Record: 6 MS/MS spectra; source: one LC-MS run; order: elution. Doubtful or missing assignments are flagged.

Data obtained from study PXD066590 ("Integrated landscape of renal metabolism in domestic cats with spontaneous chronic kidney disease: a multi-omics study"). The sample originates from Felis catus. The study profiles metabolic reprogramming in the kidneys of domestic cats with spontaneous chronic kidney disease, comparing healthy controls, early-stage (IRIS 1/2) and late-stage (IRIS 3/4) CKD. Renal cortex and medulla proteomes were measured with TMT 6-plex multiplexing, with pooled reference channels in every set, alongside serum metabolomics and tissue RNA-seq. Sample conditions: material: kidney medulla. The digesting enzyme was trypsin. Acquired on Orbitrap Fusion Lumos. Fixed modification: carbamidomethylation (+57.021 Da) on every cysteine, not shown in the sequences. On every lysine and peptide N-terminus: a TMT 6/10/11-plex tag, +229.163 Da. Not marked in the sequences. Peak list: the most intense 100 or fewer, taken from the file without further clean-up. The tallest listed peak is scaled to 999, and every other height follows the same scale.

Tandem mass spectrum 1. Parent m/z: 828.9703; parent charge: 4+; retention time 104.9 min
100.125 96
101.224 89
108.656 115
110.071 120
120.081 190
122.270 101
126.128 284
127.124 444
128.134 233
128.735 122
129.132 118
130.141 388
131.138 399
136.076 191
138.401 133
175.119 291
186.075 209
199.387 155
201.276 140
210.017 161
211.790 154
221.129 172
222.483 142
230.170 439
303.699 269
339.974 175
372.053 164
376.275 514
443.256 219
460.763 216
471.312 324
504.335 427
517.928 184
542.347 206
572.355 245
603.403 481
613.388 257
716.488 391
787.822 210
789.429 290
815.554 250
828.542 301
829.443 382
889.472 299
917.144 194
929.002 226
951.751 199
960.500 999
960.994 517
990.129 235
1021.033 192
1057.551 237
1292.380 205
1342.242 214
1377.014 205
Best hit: AVAAASGGAGDAM(+15.99)ETGKPGPVQVVLVQK as its M+1 isotope
ID confidence: fairly high
Molecular formula: C136[13C]12H250N35[15N]3O44S
Monoisotopic mass: 3310.8527 Da
Explained intensity: 49%
Backbone bonds with an ion: 10 of 27
Source protein: GB1/RHD3-type G domain-containing protein (ATL3, A0ABI8AGG4)
Annotated peaks: 126.13: reporter, 127.12: reporter, 128.13: reporter, 129.13: reporter, 130.14: reporter, 131.14: reporter, 230.17: cleaved tag, 376.28: y1, 471.31: b3, 504.34: y2, 542.35: b4, 603.40: y3, 613.39: b5, 716.49: y4, 815.55: y5, 960.50: b17 2+, 960.99: b17 2+ isotope, 1057.55: b11

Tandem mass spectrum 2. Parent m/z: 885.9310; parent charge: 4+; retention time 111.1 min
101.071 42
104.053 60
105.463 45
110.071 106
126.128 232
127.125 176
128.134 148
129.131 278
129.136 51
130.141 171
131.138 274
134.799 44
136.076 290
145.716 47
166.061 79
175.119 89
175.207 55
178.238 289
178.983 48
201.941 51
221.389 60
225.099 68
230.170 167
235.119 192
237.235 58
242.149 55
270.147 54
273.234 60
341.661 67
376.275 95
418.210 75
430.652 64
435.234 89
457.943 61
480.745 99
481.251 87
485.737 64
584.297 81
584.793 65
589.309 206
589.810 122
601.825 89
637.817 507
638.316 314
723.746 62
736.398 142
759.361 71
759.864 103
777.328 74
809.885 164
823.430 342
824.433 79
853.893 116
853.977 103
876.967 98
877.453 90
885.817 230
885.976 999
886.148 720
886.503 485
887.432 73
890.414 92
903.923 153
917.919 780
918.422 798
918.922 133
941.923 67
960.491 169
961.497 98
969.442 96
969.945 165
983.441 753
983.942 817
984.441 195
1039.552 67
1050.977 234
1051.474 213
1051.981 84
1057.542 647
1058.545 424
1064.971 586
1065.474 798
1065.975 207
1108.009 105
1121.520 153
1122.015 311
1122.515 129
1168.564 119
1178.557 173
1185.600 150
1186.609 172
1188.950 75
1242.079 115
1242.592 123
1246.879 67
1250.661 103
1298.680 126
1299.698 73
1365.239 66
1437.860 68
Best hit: ECEEIIRN(+0.98)GGETSEMYLIQPHSSITPYR as its M+1 isotope
ID confidence: fairly high
Molecular formula: C149[13C]4H240N39[15N]O52S2
Monoisotopic mass: 3538.6911 Da
Explained intensity: 65%
Backbone bonds with an ion: 16 of 27
Source protein: Fibrinogen beta chain (FGB, A0ABI7Z0Z5)
Annotated peaks: 101.07: immonium Q, 104.05: immonium M, 110.07: immonium H, 126.13: reporter, 127.13: reporter, 128.13: reporter, 129.13: reporter, 129.14: reporter, 130.14: reporter, 131.14: reporter, 136.08: immonium Y, 175.12: y1, 225.10: internal-HS, 230.17: cleaved tag, 235.12: internal-PH, 242.15: internal-IQ, 418.21: y3-NH3, 435.23: y3, 480.75: y8 2+, 481.25: y8 2+ isotope, 584.30: y10-H2O 2+, 584.79: y10-H2O 2+ isotope, 637.82: b8 2+, 638.32: b8 2+ isotope, 736.40: y6, 759.36: b11 2+, 759.86: b11 2+ isotope, 777.33: b4, 809.89: b12 2+, 823.43: y7, 824.43: y7 isotope, 890.41: b5, 917.92: b14 2+, 918.42: b14 2+ isotope, 918.92: b14 2+ 2nd isotope, 960.49: y8, 961.50: y8 isotope, 983.44: b15 2+, 983.94: b15 2+ isotope, 984.44: b15 2+ 2nd isotope, 1057.54: y9, 1058.55: y9 isotope, 1064.97: b16 2+, 1065.47: b16 2+ isotope, 1065.98: b16 2+ 2nd isotope, 1121.52: b17 2+, 1122.02: b17 2+ isotope, 1122.52: b17 2+ 2nd isotope, 1168.56: y10-NH3, 1185.60: y10, 1186.61: y10 isotope, 1242.08: b19 2+, 1298.68: y11

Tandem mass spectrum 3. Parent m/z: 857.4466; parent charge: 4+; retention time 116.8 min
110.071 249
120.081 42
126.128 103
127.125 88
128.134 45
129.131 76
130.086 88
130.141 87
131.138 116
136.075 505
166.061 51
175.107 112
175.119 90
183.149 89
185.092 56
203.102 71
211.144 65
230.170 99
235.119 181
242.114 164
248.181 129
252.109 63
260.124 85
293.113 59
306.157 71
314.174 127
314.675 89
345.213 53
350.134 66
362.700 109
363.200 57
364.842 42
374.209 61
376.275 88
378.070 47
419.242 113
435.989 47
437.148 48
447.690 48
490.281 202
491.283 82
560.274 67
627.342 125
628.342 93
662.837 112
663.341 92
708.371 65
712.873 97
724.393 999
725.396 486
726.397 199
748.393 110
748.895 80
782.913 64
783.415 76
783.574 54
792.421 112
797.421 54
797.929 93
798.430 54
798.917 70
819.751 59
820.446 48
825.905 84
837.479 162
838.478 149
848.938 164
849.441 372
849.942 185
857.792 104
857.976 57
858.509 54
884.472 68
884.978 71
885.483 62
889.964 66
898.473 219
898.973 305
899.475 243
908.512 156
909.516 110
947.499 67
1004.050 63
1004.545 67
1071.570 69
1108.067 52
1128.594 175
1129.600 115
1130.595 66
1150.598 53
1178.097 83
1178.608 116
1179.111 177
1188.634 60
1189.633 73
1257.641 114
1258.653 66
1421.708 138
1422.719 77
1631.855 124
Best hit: TTGIVLDSGDGVTHNVPIYEGYALPHAIMR as its M+1 isotope
ID confidence: medium
Other possibilities: TTGIVLDSGDGVTHN(+0.98)VPIYEGYALPHAIMR (very low)
The 1 Da shift has two readings: isotope or deamidation.
Annotated peaks (best match): 110.07: immonium H, 126.13: reporter, 127.13: reporter, 128.13: reporter, 129.13: reporter, 130.14: reporter, 131.14: reporter, 136.08: immonium Y, 175.12: y1, 183.15: internal-PI-CO, 211.14: internal-PI, 230.17: cleaved tag, 235.12: internal-PH, 252.11: internal-HN, 293.11: internal-YE, 306.16: y2, 314.17: y5 2+, 314.68: y5 2+ isotope, 350.13: internal-YEG, 362.70: y6 2+, 363.20: y6 2+ isotope, 374.21: internal-PIY, 419.24: y3, 490.28: y4, 491.28: y4 isotope, 560.27: internal-PIYEG, 627.34: y5, 628.34: y5 isotope, 724.39: y6, 725.40: y6 isotope, 726.40: y6 2nd isotope, 782.91: b14-H2O 2+, 783.42: b14-H2O 2+ isotope, 820.45: y7-NH3, 837.48: y7, 838.48: y7 isotope, 848.94: b15 2+, 849.44: b15 2+ isotope, 849.94: b15 2+ 2nd isotope, 889.96: b16-NH3 2+, 898.47: b16 2+, 898.97: b16 2+ isotope, 899.48: b16 2+ 2nd isotope, 908.51: y8, 909.52: y8 isotope, 1071.57: y9, 1128.59: y10, 1129.60: y10 isotope, 1130.60: y10 2nd isotope, 1178.10: b21 2+, 1178.61: b21 2+ isotope, 1179.11: b21 2+ 2nd isotope, 1188.63: b10, 1189.63: b10 isotope, 1257.64: y11, 1258.65: y11 isotope

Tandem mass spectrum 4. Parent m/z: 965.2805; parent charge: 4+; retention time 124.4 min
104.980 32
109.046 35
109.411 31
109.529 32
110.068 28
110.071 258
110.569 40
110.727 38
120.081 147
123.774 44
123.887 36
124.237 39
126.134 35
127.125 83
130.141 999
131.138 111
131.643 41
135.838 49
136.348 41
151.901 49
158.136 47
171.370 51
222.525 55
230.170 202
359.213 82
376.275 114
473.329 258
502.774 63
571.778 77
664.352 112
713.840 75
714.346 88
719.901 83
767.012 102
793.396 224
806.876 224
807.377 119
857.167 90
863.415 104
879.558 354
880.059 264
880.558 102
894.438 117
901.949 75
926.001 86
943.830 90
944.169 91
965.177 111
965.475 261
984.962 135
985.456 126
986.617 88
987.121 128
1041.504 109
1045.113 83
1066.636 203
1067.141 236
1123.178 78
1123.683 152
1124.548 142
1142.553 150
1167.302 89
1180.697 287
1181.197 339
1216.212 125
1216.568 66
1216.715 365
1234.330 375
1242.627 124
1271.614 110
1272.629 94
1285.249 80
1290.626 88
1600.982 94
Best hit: EFSAETFTFHADLCTLPEAEKQIKK as its M+1 isotope
ID confidence: high
Molecular formula: C164[13C]16H282N36[15N]4O50S
Monoisotopic mass: 3856.0892 Da
Explained intensity: 68%
Backbone bonds with an ion: 13 of 24
Source protein: Albumin (ALB, P49064)
Annotated peaks: 110.07: immonium H, 120.08: immonium F, 126.13: reporter, 127.13: reporter, 130.14: reporter, 131.14: reporter, 230.17: cleaved tag, 359.21: b1, 376.28: y1, 664.35: b4, 713.84: b10 2+, 714.35: b10 2+ isotope, 793.40: b5, 806.88: b12 2+, 807.38: b12 2+ isotope, 863.42: b13 2+, 879.56: y9 2+, 880.06: y9 2+ isotope, 880.56: y9 2+ 2nd isotope, 894.44: b6, 984.96: b15-H2O 2+, 985.46: b15-H2O 2+ isotope, 986.62: y11 2+, 987.12: y11 2+ isotope, 1041.50: b7, 1066.64: y12 2+, 1067.14: y12 2+ isotope, 1123.18: y13 2+, 1123.68: y13 2+ isotope, 1124.55: b8-H2O, 1142.55: b8, 1180.70: y14 2+, 1181.20: y14 2+ isotope, 1216.21: y15 2+, 1216.72: y15 2+ isotope, 1271.61: b9-H2O, 1272.63: b9-H2O isotope

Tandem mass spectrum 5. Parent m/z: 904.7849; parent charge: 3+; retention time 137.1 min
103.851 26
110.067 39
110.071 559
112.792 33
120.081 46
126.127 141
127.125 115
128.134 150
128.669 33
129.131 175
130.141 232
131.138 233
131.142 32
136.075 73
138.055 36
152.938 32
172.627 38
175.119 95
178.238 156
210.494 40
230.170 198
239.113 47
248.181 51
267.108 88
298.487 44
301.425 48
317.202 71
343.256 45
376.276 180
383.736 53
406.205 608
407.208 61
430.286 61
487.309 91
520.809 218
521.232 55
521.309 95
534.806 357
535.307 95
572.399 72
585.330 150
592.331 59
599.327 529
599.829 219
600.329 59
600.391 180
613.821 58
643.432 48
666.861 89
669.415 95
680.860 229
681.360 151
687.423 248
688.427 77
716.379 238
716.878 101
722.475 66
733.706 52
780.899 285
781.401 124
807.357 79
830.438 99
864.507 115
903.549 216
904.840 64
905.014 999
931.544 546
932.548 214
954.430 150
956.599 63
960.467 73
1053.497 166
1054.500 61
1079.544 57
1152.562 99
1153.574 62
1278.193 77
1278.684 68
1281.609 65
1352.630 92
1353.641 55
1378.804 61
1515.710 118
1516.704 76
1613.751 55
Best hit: SLGISPFHEYAEVVFTANN(+0.98)SGSR
ID confidence: high
Molecular formula: C118[13C]4H183N30[15N]O39
Monoisotopic mass: 2711.3394 Da
Explained intensity: 70%
Backbone bonds with an ion: 17 of 22
Source protein: Transthyretin (TTR, M3WEV9)
Annotated peaks: 110.07: immonium H, 120.08: immonium F, 126.13: reporter, 127.13: reporter, 128.13: reporter, 129.13: reporter, 130.14: reporter, 131.14: reporter, 131.14: reporter, 136.08: immonium Y, 175.12: y1, 230.17: cleaved tag, 239.11: internal-HE-CO, 267.11: internal-HE, 317.20: b1, 406.21: y4, 407.21: y4 isotope, 430.29: b2, 487.31: b3, 521.23: y5, 534.81: b8 2+, 535.31: b8 2+ isotope, 572.40: a4, 599.33: b9 2+, 599.83: b9 2+ isotope, 600.33: b9 2+ 2nd isotope, 600.39: b4, 669.42: b5-H2O, 680.86: b10 2+, 681.36: b10 2+ isotope, 687.42: b5, 688.43: b5 isotope, 716.38: b11 2+, 716.88: b11 2+ isotope, 780.90: b12 2+, 781.40: b12 2+ isotope, 807.36: y8, 830.44: b13 2+, 903.55: a7, 931.54: b7, 932.55: b7 isotope, 954.43: y9, 1053.50: y10, 1054.50: y10 isotope, 1152.56: y11, 1153.57: y11 isotope, 1281.61: y12, 1515.71: y14, 1516.70: y14 isotope

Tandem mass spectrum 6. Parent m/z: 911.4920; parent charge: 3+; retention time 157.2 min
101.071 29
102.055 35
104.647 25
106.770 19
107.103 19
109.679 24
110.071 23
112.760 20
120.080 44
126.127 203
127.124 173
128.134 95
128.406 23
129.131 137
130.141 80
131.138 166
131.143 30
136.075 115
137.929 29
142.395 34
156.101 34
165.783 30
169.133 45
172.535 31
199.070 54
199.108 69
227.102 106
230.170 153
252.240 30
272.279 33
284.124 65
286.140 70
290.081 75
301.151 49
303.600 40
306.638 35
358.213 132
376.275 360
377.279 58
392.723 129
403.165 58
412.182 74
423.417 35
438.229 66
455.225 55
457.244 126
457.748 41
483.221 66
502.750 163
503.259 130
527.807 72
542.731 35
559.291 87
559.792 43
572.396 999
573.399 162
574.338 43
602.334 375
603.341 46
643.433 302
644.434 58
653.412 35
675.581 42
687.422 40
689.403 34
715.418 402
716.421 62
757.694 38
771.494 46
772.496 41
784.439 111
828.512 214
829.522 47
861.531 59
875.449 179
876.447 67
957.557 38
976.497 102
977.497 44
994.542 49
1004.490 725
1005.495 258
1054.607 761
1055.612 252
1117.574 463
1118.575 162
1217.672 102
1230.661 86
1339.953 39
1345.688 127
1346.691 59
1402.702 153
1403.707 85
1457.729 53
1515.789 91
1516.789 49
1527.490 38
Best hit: DGTVLCELIN(+0.98)GLYPEGQAPVK
ID confidence: high
Molecular formula: C116[13C]8H200N26[15N]2O38S
Monoisotopic mass: 2731.4508 Da
Explained intensity: 80%
Backbone bonds with an ion: 16 of 20
Source protein: Transgelin (TAGLN2, A0ABI7XMM5)
Annotated peaks: 101.07: immonium Q, 102.06: immonium E, 126.13: reporter, 127.12: reporter, 128.13: reporter, 129.13: reporter, 130.14: reporter, 131.14: reporter, 131.14: reporter, 136.08: immonium Y, 199.11: internal-PE-CO, 227.10: internal-PE, 230.17: cleaved tag, 284.12: internal-PEG, 286.14: internal-IN(+0.98)G, 290.08: internal-CE, 376.28: y1, 377.28: y1 isotope, 403.17: internal-LCE, 412.18: internal-PEGQ, 483.22: internal-PEGQA, 527.81: y8 2+, 572.40: y3, 573.40: y3 isotope, 574.34: a4, 602.33: b4, 603.34: b4 isotope, 643.43: y4, 644.43: y4 isotope, 687.42: a5, 715.42: b5, 716.42: b5 isotope, 771.49: y5, 772.50: y5 isotope, 828.51: y6, 829.52: y6 isotope, 875.45: b6, 876.45: b6 isotope, 957.56: y7, 976.50: a7, 977.50: a7 isotope, 1004.49: b7, 1005.50: b7 isotope, 1054.61: y8, 1055.61: y8 isotope, 1117.57: b8, 1118.58: b8 isotope, 1217.67: y9, 1230.66: b9, 1345.69: b10, 1346.69: b10 isotope, 1402.70: b11, 1403.71: b11 isotope, 1515.79: b12, 1516.79: b12 isotope